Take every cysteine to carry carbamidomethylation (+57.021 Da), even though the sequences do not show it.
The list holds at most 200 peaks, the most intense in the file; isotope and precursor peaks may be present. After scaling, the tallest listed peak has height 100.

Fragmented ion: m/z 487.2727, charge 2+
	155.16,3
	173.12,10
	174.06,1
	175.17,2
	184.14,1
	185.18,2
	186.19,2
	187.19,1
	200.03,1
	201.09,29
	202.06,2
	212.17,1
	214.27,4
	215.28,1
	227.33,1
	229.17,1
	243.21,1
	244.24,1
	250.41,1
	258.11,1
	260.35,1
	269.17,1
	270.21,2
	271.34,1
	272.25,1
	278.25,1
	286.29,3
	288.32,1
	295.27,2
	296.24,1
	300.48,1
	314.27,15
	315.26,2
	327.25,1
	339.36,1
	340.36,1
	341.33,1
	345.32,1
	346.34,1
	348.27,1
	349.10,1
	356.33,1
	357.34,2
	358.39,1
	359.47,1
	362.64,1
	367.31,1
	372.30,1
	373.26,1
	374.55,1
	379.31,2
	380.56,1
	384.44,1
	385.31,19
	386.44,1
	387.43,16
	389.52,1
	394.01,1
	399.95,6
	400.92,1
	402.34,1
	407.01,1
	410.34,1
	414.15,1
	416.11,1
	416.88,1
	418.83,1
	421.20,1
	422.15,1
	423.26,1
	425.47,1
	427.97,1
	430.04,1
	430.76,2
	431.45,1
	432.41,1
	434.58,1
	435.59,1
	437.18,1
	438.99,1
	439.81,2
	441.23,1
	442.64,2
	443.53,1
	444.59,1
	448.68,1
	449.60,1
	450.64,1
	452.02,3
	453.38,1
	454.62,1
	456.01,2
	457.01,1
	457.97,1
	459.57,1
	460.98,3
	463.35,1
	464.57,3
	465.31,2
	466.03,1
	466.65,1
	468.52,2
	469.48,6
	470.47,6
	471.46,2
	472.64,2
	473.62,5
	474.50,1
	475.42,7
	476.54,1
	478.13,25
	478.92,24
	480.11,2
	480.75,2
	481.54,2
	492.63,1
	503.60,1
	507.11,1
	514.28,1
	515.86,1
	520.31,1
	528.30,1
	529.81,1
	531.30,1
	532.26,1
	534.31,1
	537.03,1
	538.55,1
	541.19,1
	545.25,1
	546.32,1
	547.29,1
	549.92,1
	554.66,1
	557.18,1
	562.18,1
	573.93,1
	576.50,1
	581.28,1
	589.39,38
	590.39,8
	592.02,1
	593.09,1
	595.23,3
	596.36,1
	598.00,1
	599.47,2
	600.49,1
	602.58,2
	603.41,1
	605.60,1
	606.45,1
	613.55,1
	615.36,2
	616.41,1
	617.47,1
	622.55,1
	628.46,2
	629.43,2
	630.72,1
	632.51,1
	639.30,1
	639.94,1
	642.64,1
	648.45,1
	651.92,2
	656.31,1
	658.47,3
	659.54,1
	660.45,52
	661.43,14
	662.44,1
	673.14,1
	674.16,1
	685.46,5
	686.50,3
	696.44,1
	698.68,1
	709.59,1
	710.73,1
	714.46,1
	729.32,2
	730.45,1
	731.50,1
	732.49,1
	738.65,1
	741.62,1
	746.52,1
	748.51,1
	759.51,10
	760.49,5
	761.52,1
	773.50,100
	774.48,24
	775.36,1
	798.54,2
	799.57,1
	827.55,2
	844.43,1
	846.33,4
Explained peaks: 773.50 y7, 660.45 y6, 589.39 y5, 201.09 b2, 478.13 precursor-H2O^2+, 774.48 y7 isotope, 385.31 b4, 387.43 y7^2+, 314.27 b3, 661.43 y6 isotope, 173.12 a2, 590.39 y5 isotope, 379.31 y3, 386.44 b4 isotope
Putative peptide: AEIAPITMK, 0.99
Modified residues: none | Calculated monoisotopic mass: 972.5314 Da | Precursor error: -0.6 ppm | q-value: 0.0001 | Observed mass: 972.531 Da

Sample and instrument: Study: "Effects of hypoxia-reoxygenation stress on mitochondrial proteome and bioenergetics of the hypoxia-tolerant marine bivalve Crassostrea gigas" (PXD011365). The biological material was derived from Magallana gigas. Sample conditions: material: gill mitochondria; extract: phosphoprotein-enriched mitochondrial proteins. The digesting enzyme was trypsin. The fragment scans are low resolution (about ±0.5 m/z).